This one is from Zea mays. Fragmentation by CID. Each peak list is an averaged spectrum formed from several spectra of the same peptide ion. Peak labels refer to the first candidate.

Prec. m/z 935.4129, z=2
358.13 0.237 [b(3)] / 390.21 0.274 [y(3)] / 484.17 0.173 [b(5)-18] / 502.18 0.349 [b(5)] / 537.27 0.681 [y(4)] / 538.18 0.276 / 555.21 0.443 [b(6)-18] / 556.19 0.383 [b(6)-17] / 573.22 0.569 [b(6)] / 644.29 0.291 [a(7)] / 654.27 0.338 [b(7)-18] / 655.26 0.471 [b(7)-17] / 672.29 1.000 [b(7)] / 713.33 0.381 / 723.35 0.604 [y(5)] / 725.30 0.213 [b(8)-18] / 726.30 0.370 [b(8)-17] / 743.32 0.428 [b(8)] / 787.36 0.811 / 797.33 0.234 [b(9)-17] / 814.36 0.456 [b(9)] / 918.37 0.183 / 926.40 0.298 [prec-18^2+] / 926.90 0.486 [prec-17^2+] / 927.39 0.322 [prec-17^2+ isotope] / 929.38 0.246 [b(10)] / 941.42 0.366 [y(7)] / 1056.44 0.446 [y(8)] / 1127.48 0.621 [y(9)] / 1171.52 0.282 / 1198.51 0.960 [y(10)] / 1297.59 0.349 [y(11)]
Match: NQDGSAVAADSMWFTNR
Probability correct: 0.99
Formula: C78H116N24O28S
Monoisotopic mass: 1868.8112 Da
Intensity explained: 86%
Order not fixed by the main ion series: N1-D3, G4-S5, S11-M12, T15-R17